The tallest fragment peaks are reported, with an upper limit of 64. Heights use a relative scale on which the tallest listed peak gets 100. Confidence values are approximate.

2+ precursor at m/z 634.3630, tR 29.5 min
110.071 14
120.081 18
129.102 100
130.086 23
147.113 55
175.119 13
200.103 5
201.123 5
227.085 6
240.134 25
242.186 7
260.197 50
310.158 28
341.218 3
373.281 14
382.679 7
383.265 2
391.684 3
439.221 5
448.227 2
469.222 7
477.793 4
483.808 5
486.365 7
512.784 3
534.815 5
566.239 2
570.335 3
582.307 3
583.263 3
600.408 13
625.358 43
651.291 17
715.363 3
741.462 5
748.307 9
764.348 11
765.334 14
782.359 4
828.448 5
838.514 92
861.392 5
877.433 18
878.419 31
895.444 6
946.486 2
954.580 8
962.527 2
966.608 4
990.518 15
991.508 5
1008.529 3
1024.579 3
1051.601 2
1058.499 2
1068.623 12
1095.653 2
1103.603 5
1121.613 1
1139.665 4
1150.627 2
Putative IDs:
1. QANK[+226.0776]NLILK, probability 0.80
Neutral mass: 1266.711 Da
Peaks accounted for:
129.10: y1-H2O
130.09: y1-NH3
147.11: y1
200.10: b2
242.19: y2-H2O
260.20: y2
341.22: internal-NLI
373.28: y3
382.68: b5-H2O++
391.68: b5++
439.22: b6-H2O++
448.23: b6++
469.22: internal-NK[+226.0776]
477.79: y6++
486.37: y4
534.82: y7++
570.34: y8++
582.31: internal-K[+226.0776]NL
583.26: internal-NK[+226.0776]N
600.41: y5
625.36: prec-H2O++
651.29: b4-NH3
764.35: b5-H2O
765.33: b5-NH3
782.36: b5
877.43: b6-H2O
878.42: b6-NH3
895.44: b6
954.58: y6
990.52: b7-H2O
991.51: b7-NH3
1008.53: b7
1051.60: y7-NH3
1068.62: y7
1103.60: b8-H2O
1121.61: b8
1139.67: y8

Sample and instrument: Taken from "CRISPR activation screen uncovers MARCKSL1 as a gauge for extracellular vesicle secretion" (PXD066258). Source organism: Homo sapiens. Enzyme: trypsin. The method of fragmentation was HCD.